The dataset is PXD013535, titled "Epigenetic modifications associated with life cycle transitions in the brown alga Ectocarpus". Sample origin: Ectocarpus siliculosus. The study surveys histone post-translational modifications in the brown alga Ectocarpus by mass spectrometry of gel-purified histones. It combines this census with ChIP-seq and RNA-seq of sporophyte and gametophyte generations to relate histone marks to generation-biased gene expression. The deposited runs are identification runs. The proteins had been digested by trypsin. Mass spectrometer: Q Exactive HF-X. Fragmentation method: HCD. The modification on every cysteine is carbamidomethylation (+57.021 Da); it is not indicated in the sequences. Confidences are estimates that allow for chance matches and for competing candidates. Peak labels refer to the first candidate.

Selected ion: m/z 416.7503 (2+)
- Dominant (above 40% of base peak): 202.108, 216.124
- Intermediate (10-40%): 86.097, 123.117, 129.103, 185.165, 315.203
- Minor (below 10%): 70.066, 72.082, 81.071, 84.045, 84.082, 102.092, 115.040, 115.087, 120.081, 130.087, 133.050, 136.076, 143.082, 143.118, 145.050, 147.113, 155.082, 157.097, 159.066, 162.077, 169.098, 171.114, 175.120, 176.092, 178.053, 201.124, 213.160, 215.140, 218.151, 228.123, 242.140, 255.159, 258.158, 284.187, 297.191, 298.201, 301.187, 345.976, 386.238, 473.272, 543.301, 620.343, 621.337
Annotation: 147.113 = y1 +K, 218.151 = y2 +A, 315.203 = y3 +P, 386.238 = y4 +A, 473.272 = y5 +S, 620.343 = y6 +F, 213.160 = b2 +IV, 129.103 = y1-H2O, 130.087 = y1-NH3, 201.124 = y2-NH3, 297.191 = y3-H2O, 185.165 = a2, 70.066 = Imm-P, 72.082 = Imm-V, 84.082 = Imm-K-NH3, 86.097 = Imm-L/I, 120.081 = Imm-F
First choice: IVFSAPAK
Match confidence: 99%
Alternatives: none found
Molecular formula: C40H65N9O10 | Intensity explained: 30% | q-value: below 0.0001 | Protein match: Glyceraldehyde-3-phosphate dehydrogenase (GAP, D7FSU9) | Location: 160-167 | Protein's organism: Ectocarpus siliculosus | Neutral mass: 831.486 Da | Order not fixed by the main ion series: I1-V2